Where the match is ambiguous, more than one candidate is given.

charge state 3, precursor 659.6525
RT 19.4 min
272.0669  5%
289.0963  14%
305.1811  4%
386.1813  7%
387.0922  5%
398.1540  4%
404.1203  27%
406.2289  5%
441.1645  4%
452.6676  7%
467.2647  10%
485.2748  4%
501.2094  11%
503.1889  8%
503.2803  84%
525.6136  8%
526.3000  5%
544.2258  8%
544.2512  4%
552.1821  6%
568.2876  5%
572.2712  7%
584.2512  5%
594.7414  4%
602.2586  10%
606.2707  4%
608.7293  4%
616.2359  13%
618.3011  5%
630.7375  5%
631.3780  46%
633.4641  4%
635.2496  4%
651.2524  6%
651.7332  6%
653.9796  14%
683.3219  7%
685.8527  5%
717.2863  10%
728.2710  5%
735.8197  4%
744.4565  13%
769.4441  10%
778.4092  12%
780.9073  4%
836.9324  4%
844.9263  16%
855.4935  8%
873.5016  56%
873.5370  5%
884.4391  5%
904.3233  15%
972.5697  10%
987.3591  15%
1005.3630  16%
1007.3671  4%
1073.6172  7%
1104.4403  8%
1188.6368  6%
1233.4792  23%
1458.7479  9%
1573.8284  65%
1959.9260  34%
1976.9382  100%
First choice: C[Carbamidomethyl]QDPC[Carbamidomethyl]KDTVEIKPTTGK, near certain
Modifications: carbamidomethylation on C1 and carbamidomethylation on C5
Molecular formula: C81H137N23O30S2
Theoretical neutral mass: 1975.9343 Da
Explained intensity: 75%
Neutral mass: 1975.936 Da
Peak assignments:
272.0669  5% b2-NH3
289.0963  14% b2
305.1811  4% y3
386.1813  7% internal PC[Carbamidomethyl]K
387.0922  5% b3-NH3
398.1540  4% n/a
404.1203  27% b3
406.2289  5% y4
441.1645  4% n/a
452.6676  7% b7++
467.2647  10% n/a
485.2748  4% y5-H2O
501.2094  11% internal DPC[Carbamidomethyl]K
503.1889  8% b8++
503.2803  84% y5
525.6136  8% n/a
526.3000  5% n/a
544.2258  8% n/a
544.2512  4% n/a
552.1821  6% n/a
568.2876  5% n/a
572.2712  7% n/a
584.2512  5% n/a
594.7414  4% n/a
602.2586  10% internal PC[Carbamidomethyl]KDT
606.2707  4% n/a
608.7293  4% b10-NH3++
616.2359  13% n/a
618.3011  5% n/a
630.7375  5% n/a
631.3780  46% y6
633.4641  4% n/a
635.2496  4% n/a
651.2524  6% n/a
651.7332  6% n/a
653.9796  14% parent-NH3+++
683.3219  7% n/a
685.8527  5% n/a
717.2863  10% n/a
728.2710  5% n/a
735.8197  4% n/a
744.4565  13% y7
769.4441  10% n/a
778.4092  12% y14-H2O++
780.9073  4% n/a
836.9324  4% n/a
844.9263  16% y15++
855.4935  8% y8-H2O
873.5016  56% y8
873.5370  5% n/a
884.4391  5% n/a
904.3233  15% b7
972.5697  10% y9
987.3591  15% b8-H2O
1005.3630  16% b8
1007.3671  4% n/a
1073.6172  7% y10
1104.4403  8% b9
1188.6368  6% y11
1233.4792  23% b10
1458.7479  9% y13-H2O
1573.8284  65% y14
1959.9260  34% n/a
1976.9382  100% parent

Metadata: The enzyme used for digestion was trypsin. Spectra were acquired on timsTOF Pro.